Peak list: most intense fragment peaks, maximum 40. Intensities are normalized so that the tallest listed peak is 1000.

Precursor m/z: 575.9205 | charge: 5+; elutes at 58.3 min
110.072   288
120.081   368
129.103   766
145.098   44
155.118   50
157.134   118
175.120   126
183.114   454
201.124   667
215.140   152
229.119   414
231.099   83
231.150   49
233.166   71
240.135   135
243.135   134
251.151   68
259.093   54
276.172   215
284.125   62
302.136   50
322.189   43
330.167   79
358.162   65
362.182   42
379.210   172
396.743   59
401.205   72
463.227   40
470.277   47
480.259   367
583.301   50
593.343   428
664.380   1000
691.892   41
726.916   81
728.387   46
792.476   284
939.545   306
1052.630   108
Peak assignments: y1 +R at 175.120 | y2 +F at 322.189 | y3 +G at 379.210 | y4 +T at 480.259 | y5 +L at 593.343 | y6 +A at 664.380 | y7 +K at 792.476 | y7++ at 396.743 | y8 +F at 939.545 | y8++ at 470.277 | y9 +I at 1052.630 | y13++ at 726.916 | b2 +LD at 229.119 | b6 at 728.387 | y3-NH3 at 362.182 | y4-NH3 at 463.227 | a2 at 201.124 | int. LT at 215.140 | int. TE at 231.099 | int. LE at 243.135 | int. HL at 251.151 | int. EE at 259.093 | int. FK at 276.172 | int. ATE-H2O at 284.125 | int. ATE at 302.136 | int. TEV at 330.167 | int. DLE at 358.162 | int. ATEV at 401.205 | imm(H) at 110.072 | imm(F) at 120.081
Rank 1: LDLEEKLFGQHLATEVIFKALTGFR [99%]
Modifications: none
Elemental formula: C134H211N33O37
Theoretical neutral mass: 2874.5644 Da
Error: +0.6 ppm
Bond coverage: 12 of 24
Precursor neutral mass: 2874.566 Da

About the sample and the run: The sample was sourced from Homo sapiens. Digested with trypsin. Fragment ions were generated by HCD.